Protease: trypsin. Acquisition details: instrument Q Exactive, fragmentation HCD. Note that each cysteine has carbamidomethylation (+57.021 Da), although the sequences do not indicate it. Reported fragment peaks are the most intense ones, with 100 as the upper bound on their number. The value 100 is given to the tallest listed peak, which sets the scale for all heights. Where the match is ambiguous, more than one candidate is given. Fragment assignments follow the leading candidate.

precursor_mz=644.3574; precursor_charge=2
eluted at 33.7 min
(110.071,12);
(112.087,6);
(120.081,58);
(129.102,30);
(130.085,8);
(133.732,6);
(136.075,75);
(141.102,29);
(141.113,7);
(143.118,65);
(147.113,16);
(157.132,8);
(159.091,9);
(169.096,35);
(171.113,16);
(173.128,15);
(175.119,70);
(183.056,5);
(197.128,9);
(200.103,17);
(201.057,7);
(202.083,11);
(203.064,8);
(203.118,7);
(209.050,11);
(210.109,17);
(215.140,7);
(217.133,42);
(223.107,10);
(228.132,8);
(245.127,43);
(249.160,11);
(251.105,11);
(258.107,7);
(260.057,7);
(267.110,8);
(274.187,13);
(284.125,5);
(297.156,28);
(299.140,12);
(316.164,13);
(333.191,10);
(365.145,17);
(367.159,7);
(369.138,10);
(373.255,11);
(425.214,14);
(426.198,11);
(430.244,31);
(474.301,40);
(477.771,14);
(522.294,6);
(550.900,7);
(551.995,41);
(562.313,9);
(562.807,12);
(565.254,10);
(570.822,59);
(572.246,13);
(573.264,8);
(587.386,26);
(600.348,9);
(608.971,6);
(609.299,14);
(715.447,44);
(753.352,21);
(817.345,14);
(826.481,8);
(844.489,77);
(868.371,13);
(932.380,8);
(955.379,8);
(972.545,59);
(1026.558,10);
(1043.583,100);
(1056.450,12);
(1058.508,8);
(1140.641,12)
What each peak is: y1 +R = 175.119, y2 +V = 274.187, y3 +V = 373.255, y4 +T = 474.301, y5 +I = 587.386, y6 +Q = 715.447, y7 +E = 844.489, y8 +Q = 972.545, y9 +A = 1043.583, y9(2+) = 522.294, y10 +P = 1140.641, y10(2+) = 570.822, b2 +FP = 245.127, b3 +A = 316.164, b5 +QE = 573.264, y7-H2O = 826.481, y8-H2O(2+) = 477.771, y9-NH3 = 1026.558, y10-NH3(2+) = 562.313, a2 = 217.133, int. PA-CO = 141.102, int. PA = 169.096, int. IT-H2O = 197.128, int. AQ = 200.103, int. IT = 215.140, int. QE = 258.107, int. PAQ = 297.156, int. PAQE = 426.198, imm(R-NH3) = 112.087, imm(F) = 120.081
Sequence: FPAQEQITVVR
Confidence: 99%
Theoretical neutral mass: 1286.6983 Da
Share of listed intensity explained: 56%
Bond coverage: 10 of 10
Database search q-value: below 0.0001
Precursor neutral mass: 1286.700 Da
Stretches of unproven order: none